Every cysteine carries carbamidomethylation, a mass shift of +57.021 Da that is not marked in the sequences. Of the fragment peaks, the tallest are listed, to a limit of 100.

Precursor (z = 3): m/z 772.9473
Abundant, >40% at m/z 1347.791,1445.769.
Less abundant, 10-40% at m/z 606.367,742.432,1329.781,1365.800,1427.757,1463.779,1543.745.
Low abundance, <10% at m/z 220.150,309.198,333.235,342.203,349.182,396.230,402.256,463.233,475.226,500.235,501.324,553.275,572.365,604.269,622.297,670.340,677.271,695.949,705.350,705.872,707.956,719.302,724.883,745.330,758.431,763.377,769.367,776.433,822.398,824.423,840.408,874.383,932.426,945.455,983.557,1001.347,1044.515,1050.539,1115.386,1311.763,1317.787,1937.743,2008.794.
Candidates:
1. DSTSQHDDDNIS[Phospho]TTS[Phospho]GFSSR (prob. 60%)
2. DSTSQHDDDNIST[Phospho]TS[Phospho]GFSSR (prob. 10%)
3. DSTSQHDDDNIS[Phospho]TT[Phospho]SGFSSR (prob. 10%)
4. DSTSQHDDDNIS[Phospho]T[Phospho]TSGFSSR (prob. 5%)
Same sequence; the site is what is uncertain.
Assignments (best match):
  349.182 y3
  553.275 y5
  622.297 y6-H3PO4
  1001.347 b9
  1115.386 b10

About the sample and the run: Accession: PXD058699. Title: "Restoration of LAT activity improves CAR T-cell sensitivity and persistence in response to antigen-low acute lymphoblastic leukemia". Biological source: Homo sapiens. Digest: trypsin. Spectra were acquired on Q Exactive HF-X. Fragment peaks have been charge-reduced to 1+ wherever their charge could be determined.